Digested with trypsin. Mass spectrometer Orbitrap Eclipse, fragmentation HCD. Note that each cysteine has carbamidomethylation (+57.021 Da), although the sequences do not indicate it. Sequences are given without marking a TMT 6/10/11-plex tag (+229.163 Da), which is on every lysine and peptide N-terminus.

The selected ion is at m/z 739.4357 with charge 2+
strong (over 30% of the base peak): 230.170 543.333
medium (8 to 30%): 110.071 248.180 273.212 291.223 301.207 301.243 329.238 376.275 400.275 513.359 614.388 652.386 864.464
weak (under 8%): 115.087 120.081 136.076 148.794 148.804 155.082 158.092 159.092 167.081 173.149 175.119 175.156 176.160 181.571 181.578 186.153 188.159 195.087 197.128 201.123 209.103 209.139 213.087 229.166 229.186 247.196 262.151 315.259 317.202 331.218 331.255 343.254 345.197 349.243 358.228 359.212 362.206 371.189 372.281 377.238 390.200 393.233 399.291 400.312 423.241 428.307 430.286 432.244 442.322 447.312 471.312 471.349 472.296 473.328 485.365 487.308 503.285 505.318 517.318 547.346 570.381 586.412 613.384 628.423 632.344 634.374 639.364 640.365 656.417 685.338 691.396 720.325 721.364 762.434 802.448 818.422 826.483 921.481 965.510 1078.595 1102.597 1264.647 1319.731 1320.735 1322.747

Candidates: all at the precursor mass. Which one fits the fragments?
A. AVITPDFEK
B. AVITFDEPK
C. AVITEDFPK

A.

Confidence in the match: 99%
Assigned peaks: 230.170 [cleaved tag] | 376.275 [y1] | 400.275 [b2] | 301.207 [b1] | 273.212 [a1] | 864.464 [y5] | 513.359 [b3] | 652.386 [y3] | 372.281 [a2] | 120.081 [immonium F] | 965.510 [y6] | 505.318 [y2] | 485.365 [a3] | 826.483 [b6] | 1078.595 [y7] | 1102.597 [b8] | 487.308 [y2-H2O] | 634.374 [y3-H2O]
Another precursor seems to contribute: VAFSGATACVAHVDGVDLHVANTGDSR (4+), giving 175.119 [y1] | 262.151 [y2] | 547.346 [b3] | 691.396 [b5] | 720.325 [y7] | 762.434 [b6] | 1264.647 [b11]